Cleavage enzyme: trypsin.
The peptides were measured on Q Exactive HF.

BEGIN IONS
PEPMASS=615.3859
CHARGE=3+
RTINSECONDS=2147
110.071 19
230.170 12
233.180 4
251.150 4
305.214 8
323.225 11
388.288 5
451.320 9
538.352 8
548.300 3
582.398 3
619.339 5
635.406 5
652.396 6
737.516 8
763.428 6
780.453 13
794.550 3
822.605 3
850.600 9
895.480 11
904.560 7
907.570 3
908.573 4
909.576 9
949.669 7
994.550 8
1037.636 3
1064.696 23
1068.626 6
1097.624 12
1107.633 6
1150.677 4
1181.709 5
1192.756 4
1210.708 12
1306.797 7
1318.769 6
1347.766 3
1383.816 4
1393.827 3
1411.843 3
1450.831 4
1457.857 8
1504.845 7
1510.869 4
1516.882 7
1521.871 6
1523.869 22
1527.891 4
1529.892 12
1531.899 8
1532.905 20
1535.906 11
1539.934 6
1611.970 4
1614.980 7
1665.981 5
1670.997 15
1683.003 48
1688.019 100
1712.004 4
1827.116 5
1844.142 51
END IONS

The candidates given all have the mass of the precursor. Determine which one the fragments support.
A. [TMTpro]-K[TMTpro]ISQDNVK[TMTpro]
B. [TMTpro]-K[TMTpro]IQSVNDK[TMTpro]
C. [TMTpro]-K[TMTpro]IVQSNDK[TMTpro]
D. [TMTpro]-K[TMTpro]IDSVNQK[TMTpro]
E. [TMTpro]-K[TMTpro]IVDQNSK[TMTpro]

E

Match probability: 0.99
Peak identities: 451.320 y1, 538.352 y2, 652.396 y3, 780.453 y4, 895.480 y5, 994.550 y6, 1107.633 y7, 737.516 b1, 850.600 b2, 949.669 b3, 1064.696 b4, 1192.756 b5, 1306.797 b6, 1393.827 b7, 763.428 y4-NH3, 822.605 a2, 1844.142 prec, 305.214 intact tag